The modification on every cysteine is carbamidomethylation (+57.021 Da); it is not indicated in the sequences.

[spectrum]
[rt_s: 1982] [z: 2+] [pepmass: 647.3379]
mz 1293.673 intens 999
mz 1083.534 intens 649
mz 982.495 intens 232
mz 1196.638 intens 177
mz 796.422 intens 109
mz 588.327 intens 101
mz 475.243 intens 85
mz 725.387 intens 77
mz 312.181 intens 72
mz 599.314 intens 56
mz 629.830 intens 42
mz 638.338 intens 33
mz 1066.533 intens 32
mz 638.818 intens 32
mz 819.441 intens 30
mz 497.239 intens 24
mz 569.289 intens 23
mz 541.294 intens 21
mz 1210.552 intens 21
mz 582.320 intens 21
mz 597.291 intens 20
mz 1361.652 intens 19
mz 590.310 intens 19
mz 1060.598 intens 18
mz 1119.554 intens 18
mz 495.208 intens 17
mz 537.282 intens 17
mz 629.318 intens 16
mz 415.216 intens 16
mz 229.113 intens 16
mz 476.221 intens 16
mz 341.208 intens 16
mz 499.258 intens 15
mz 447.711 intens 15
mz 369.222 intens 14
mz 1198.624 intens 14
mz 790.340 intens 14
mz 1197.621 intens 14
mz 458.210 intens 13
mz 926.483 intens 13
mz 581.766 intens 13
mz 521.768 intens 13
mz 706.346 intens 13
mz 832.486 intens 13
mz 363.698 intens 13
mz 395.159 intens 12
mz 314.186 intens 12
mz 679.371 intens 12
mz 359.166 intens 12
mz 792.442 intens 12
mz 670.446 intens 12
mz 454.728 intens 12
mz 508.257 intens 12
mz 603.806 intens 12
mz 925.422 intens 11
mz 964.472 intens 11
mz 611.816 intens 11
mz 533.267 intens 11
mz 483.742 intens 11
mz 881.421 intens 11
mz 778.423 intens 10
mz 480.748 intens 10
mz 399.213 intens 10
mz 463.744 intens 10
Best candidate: PITGEAHLYHR (almost certain)
Modified residues: none; Mass error: -1.0 ppm; Share of listed intensity explained: 79%; Taxon: Flavobacterium johnsoniae; Specificity: one end was not made by the enzyme; Stretches of unproven order: T3-E5
Assignments:
y2	312.181
y7-17^2	454.728
y3-17	458.210
y3	475.243
y9-18^2	533.267
b6	569.289
y4	588.327
y10-17^2	590.310
precursor-18^2	638.338
precursor-17^2	638.818
b7	706.346
y5	725.387
y6	796.422
b8	819.441
b9-18	964.472
b9	982.495
y9	1083.534
b10	1119.554
y10	1196.638
precursor	1293.673

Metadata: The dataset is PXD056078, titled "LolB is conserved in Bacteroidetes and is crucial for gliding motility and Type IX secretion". Organism(s): Flavobacterium johnsoniae. Proteins were cut into peptides with trypsin. Recorded on timsTOF Pro.